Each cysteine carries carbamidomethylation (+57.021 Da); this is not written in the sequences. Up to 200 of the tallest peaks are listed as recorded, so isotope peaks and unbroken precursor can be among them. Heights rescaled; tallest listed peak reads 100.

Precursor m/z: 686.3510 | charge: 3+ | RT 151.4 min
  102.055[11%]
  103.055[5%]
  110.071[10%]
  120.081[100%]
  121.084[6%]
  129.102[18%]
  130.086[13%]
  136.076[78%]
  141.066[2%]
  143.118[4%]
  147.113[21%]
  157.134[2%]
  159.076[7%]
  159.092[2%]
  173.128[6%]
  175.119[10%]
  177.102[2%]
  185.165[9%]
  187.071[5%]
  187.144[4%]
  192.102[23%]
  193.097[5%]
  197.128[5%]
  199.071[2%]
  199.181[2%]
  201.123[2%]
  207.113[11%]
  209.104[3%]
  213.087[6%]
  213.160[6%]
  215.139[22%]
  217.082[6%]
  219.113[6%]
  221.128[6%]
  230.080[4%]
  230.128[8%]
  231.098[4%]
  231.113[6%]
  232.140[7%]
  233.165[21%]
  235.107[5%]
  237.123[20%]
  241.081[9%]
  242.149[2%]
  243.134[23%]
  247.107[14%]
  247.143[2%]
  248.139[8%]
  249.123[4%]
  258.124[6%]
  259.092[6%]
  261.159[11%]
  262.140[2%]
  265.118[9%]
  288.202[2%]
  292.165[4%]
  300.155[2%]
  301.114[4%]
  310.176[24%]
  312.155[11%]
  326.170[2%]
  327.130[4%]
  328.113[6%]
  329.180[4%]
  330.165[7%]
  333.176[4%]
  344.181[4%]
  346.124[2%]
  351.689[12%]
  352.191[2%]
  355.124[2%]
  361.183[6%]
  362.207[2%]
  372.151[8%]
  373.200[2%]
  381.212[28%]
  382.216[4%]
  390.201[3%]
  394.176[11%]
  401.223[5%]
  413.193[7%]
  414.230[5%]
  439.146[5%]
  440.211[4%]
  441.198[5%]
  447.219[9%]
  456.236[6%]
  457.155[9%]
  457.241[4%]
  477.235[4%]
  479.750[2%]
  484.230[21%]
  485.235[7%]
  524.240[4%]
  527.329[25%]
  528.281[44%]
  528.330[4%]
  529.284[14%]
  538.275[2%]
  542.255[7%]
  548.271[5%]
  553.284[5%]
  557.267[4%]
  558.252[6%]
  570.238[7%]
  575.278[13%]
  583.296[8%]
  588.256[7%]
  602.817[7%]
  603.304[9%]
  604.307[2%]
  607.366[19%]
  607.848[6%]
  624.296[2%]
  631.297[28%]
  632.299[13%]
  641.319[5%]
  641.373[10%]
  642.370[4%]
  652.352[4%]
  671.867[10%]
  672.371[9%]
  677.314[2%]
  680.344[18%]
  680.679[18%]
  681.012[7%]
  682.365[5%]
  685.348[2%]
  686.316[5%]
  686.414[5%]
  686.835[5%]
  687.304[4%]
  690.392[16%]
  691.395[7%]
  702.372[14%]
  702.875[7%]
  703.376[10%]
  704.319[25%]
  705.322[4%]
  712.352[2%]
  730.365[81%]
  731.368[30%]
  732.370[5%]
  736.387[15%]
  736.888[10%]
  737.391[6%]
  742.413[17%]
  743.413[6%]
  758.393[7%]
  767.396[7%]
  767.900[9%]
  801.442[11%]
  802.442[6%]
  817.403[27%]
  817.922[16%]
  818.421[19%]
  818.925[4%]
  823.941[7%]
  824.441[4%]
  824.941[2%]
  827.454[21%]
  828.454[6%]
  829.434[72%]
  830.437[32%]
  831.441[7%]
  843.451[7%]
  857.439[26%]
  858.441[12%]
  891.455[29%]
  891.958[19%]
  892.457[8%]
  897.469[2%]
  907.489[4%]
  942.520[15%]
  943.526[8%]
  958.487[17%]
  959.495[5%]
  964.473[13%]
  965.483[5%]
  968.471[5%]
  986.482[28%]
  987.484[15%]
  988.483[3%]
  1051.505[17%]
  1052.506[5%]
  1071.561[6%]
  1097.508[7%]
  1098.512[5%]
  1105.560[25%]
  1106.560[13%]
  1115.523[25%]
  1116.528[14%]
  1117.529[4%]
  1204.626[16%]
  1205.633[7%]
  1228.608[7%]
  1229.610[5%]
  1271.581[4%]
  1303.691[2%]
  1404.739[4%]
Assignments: none made
Leading candidate: not identified
Measured neutral mass: 2056.031 Da

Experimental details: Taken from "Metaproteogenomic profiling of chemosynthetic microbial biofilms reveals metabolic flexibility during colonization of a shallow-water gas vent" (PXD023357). The sample: organism: microbial mat metagenome (Epsilon- and Gammaproteobacteria); material: filamentous microbial biofilm; setting: shallow-water marine gas vent, about 3 m depth; extract: total protein, Laemmli buffer and urea, in-gel trypsin digest; method: label-free nanoLC-MS/MS, C18, Q Exactive HF, data-dependent acquisition. Digestion of the proteins employed trypsin.